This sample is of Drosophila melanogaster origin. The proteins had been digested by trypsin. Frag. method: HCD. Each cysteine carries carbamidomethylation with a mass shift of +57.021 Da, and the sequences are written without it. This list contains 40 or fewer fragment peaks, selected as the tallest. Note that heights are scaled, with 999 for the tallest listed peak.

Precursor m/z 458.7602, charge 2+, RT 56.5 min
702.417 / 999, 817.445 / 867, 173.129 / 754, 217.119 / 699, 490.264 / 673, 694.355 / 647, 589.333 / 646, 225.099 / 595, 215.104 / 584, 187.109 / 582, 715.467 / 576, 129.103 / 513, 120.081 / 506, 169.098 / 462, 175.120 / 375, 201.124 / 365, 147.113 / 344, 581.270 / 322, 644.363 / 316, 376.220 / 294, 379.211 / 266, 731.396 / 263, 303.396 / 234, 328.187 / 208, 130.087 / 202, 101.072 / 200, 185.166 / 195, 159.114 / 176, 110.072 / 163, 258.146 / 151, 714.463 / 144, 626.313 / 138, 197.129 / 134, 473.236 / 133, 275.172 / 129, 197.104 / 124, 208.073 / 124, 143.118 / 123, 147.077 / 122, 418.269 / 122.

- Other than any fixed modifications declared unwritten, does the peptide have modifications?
  Modifications to report: none.

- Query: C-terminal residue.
  Lysine (K)

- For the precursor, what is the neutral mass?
  915.506 Da, calculated as (m/z − 1.00728) × 2.

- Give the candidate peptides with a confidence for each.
  * VDLVNTQK (confident)

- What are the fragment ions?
  y6 702.417 | y7 817.445 | y4 490.264 | y5 589.333 | b2 215.104 | a2 187.109 | y1-18 129.103 | y1 147.113 | y3 376.220 | b3 328.187 | y1-17 130.087 | immonium Q 101.072 | y2-17 258.146 | y4-17 473.236 | y2 275.172

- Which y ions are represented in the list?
  y1, y2, y3, y4, y5, y6 and y7.

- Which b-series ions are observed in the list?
  b2 and b3.

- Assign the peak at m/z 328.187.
  m/z 328.187 is labelled b3, which refers to the first 3 residues (VDL), charge 1+.